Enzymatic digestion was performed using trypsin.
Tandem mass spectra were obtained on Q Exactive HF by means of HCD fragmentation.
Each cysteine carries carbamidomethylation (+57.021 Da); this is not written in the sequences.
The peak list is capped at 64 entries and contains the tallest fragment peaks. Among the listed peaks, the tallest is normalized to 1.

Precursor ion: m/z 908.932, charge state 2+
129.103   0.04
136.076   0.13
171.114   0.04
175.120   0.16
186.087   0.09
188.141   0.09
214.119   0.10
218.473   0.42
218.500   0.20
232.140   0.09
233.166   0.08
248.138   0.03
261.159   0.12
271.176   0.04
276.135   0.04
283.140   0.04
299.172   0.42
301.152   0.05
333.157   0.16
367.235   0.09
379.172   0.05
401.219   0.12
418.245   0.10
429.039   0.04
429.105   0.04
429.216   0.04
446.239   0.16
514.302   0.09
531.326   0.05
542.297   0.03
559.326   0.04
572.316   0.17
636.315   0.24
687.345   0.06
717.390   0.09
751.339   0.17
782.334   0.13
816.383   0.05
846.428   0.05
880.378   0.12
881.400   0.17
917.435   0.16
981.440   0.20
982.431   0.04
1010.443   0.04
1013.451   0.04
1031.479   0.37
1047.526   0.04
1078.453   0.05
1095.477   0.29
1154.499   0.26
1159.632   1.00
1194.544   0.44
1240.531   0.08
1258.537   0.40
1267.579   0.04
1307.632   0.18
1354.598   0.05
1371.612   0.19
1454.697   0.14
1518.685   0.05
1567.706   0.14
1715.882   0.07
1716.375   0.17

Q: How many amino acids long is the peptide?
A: A total of 16 residues.

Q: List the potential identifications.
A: LGQFLYNTEDGTVM[+15.9949]GR
Posterior probability: 0.99

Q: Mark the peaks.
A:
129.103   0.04 [unknown]
136.076   0.13 [imm. Y]
171.114   0.04 [b2]
175.120   0.16 [y1]
186.087   0.09 [unknown]
188.141   0.09 [unknown]
214.119   0.10 [unknown]
218.473   0.42 [unknown]
218.500   0.20 [unknown]
232.140   0.09 [y2]
233.166   0.08 [unknown]
248.138   0.03 [unknown]
261.159   0.12 [unknown]
271.176   0.04 [a3]
276.135   0.04 [unknown]
283.140   0.04 [unknown]
299.172   0.42 [b3]
301.152   0.05 [unknown]
333.157   0.16 [int(GQF)]
367.235   0.09 [unknown]
379.172   0.05 [y3]
401.219   0.12 [unknown]
418.245   0.10 [a4]
429.039   0.04 [unknown]
429.105   0.04 [unknown]
429.216   0.04 [b4-NH3]
446.239   0.16 [b4]
514.302   0.09 [unknown]
531.326   0.05 [a5]
542.297   0.03 [b5-NH3]
559.326   0.04 [b5]
572.316   0.17 [y6-CH4SO]
636.315   0.24 [y6]
687.345   0.06 [y7-CH4SO]
717.390   0.09 [unknown]
751.339   0.17 [y7]
782.334   0.13 [unknown]
816.383   0.05 [y8-CH4SO]
846.428   0.05 [unknown]
880.378   0.12 [y8]
881.400   0.17 [unknown]
917.435   0.16 [y9-CH4SO]
981.440   0.20 [y9]
982.431   0.04 [unknown]
1010.443   0.04 [unknown]
1013.451   0.04 [unknown]
1031.479   0.37 [y10-CH4SO]
1047.526   0.04 [unknown]
1078.453   0.05 [y10-NH3]
1095.477   0.29 [y10]
1154.499   0.26 [unknown]
1159.632   1.00 [unknown]
1194.544   0.44 [y11-CH4SO]
1240.531   0.08 [y11-H2O]
1258.537   0.40 [y11]
1267.579   0.04 [unknown]
1307.632   0.18 [unknown]
1354.598   0.05 [y12-NH3]
1371.612   0.19 [y12]
1454.697   0.14 [y13-CH4SO]
1518.685   0.05 [y13]
1567.706   0.14 [b14-H2O]
1715.882   0.07 [unknown]
1716.375   0.17 [unknown]

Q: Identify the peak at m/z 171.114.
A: mz=171.114; ion=b2; description=the first 2 residues (LG), charge 1+

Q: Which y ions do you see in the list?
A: y1, y2, y3, y6, y7, y8, y9, y10, y11, y12 and y13.

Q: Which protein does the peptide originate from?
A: Isoform 2.1 of Sodium/potassium-transporting ATPase subunit beta-2 (nrv2, Q24048-2), residues 27 to 42.